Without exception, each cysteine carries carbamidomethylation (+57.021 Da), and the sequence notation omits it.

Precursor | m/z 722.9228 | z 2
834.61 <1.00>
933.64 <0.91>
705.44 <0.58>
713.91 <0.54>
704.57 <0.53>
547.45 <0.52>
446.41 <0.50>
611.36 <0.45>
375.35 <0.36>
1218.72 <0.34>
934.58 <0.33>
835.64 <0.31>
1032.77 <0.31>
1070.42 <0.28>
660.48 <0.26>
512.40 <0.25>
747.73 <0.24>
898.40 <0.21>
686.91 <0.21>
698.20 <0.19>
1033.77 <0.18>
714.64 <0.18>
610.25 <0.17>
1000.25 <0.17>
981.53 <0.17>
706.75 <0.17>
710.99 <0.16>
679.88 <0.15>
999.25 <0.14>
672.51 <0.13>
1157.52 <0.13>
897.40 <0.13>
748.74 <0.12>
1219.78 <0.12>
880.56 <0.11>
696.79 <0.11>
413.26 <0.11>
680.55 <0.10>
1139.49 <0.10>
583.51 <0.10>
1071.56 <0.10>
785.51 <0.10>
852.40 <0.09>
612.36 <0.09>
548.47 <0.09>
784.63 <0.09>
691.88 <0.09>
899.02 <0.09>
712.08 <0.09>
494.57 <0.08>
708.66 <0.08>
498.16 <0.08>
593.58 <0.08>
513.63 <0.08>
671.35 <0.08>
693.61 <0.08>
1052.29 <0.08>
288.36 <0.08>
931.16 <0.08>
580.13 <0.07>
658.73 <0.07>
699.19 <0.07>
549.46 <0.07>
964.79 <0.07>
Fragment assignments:
mz,ion
288.36,y2
375.35,y3
413.26,b4
446.41,y4
512.40,b5
547.45,y5
548.47,y5 isotope
583.51,a6
611.36,b6
612.36,b6 isotope
660.48,y6
680.55,b7-18
713.91,prec-18^2
785.51,b8
834.61,y8
835.64,y8 isotope
880.56,b9-18
933.64,y9
934.58,y9 isotope
1032.77,y10
1033.77,y10 isotope
1218.72,y12
1219.78,y12 isotope
Candidate sequences:
1. LIGQ[Deamidated]VVSSLTASLR	98%
Calculated monoisotopic mass: 1443.8297 Da; Explained intensity: 55%; Bonds covered: 9 of 13; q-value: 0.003; Neutral mass: 1443.831 Da; Stretches of unproven order: G3-Q4, L13-R14

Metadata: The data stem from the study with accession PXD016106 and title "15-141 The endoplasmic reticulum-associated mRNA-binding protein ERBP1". Species sampled: Trypanosoma brucei. The sample: material: bloodstream-form cells, affinity-purified protein complexes; extract: tandem affinity purification eluate. Digestion protease: trypsin. MS instrument: LTQ Orbitrap | fragmentation: CID. MS2 resolution: low (0.5 m/z tolerance).